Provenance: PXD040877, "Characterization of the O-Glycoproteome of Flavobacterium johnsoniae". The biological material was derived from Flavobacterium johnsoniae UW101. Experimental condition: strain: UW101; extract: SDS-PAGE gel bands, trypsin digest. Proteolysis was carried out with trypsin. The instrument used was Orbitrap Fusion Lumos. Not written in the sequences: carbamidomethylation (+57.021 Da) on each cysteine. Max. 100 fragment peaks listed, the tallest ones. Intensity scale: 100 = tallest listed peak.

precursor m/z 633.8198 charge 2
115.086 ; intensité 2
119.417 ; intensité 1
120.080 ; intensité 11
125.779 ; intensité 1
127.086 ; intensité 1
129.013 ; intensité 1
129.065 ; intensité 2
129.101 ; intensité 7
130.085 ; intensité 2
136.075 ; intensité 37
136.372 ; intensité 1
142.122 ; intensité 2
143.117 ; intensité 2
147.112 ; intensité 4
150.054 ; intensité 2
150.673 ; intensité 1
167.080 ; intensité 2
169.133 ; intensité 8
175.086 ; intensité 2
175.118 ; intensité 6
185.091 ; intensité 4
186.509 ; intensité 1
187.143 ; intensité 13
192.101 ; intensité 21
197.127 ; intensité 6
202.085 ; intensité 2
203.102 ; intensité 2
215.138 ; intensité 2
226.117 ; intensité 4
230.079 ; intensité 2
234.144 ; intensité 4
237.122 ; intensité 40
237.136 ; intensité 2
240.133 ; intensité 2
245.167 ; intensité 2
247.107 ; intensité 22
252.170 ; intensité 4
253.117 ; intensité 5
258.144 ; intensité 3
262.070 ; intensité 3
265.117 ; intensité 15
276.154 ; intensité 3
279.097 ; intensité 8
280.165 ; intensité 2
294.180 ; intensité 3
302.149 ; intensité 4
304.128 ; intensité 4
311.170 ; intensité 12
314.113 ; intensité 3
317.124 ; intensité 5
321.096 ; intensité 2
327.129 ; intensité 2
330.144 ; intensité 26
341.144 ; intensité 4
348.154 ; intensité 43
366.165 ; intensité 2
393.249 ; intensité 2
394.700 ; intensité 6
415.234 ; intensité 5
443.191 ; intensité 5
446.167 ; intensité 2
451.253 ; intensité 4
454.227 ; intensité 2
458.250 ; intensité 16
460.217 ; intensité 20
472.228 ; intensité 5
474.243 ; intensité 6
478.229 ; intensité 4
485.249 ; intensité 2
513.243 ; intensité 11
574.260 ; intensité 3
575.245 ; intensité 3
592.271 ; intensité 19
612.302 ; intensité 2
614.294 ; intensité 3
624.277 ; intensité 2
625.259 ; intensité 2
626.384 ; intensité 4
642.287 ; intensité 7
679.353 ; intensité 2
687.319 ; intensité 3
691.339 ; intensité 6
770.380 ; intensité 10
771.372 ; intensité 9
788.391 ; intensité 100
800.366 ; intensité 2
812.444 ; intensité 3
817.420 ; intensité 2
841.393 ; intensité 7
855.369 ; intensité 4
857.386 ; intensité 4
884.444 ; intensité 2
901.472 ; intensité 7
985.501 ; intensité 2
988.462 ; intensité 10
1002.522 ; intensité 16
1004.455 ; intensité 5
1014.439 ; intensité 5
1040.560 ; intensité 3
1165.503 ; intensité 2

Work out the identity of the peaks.
147.11 y(1)
276.15 y(2)
478.23 y(3)
592.27 y(4)
691.34 y(5)
788.39 y(6)
394.70 y(6)++
901.47 y(7)
1002.52 y(8)
265.12 b(2)
366.17 b(3)
129.10 y(1)-H2O
130.09 y(1)-NH3
258.14 y(2)-H2O
460.22 y(3)-H2O
574.26 y(4)-H2O
575.25 y(4)-NH3
770.38 y(6)-H2O
771.37 y(6)-NH3
884.44 y(7)-NH3
985.50 y(8)-NH3
247.11 b(2)-H2O
348.15 b(3)-H2O
237.12 a(2)
169.13 int(PV-CO)
185.09 int(TT-H2O)
187.14 int(TI-CO)
197.13 int(PV)
203.10 int(TT)
215.14 int(TI)
311.17 int(PVN)
317.12 int(NW[+15.9949])
446.17 int(NW[+15.9949]E)
513.24 int(PVNW[+15.9949])
642.29 int(PVNW[+15.9949]E)
136.08 immonium Y

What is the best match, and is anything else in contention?
YTTIPVNW[+15.9949]EK
Confidence in the match: 90%

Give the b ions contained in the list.
b2 and b3.

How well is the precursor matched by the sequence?
The m/z should be 633.8219 in theory, so the error is -3.3 ppm.

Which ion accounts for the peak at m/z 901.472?
m/z 901.472 is identified as y(7), representing the last 7 residues (IPVNWEK), charge 1+.

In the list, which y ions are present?
y1, y2, y3, y4, y5, y6, y7 and y8.